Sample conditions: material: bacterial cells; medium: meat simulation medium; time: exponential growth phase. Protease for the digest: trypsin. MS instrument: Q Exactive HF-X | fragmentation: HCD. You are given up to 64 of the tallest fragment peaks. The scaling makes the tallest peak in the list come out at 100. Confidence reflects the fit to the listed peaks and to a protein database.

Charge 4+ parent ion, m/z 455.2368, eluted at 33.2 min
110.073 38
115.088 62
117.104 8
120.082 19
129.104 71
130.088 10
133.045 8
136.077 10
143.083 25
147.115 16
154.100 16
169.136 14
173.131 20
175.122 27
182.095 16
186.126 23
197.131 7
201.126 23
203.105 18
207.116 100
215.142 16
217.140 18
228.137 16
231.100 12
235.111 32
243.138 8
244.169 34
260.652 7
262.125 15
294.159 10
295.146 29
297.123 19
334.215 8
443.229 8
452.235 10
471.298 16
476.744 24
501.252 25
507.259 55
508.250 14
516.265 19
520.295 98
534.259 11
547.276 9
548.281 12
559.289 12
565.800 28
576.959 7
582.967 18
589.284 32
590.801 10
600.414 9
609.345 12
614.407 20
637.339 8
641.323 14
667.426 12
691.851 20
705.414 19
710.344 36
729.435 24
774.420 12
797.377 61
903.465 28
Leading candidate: AAGVHTTLDSC[Carbamidomethyl]GKPFTR
Match confidence: 99%
PTMs: carbamidomethylation on C11 | Error: +16.0 ppm | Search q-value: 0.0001 | Precursor neutral mass: 1816.918 Da
Marked peaks: y1 (175.122); y4 (520.295); y4^2 (260.652); y6 (705.414); y8^2 (476.744); y9^2 (534.259); y10^2 (590.801); y11^2 (641.323); y12^2 (691.851); y13^3 (507.259); y15^3 (559.289); y16^3 (582.967); b2 (143.083); b3-H2O (182.095); a2 (115.088); int(AGV) (228.137); int(GVH) (294.159); H immonium (110.073); F immonium (120.082); C(cam) immonium (133.045)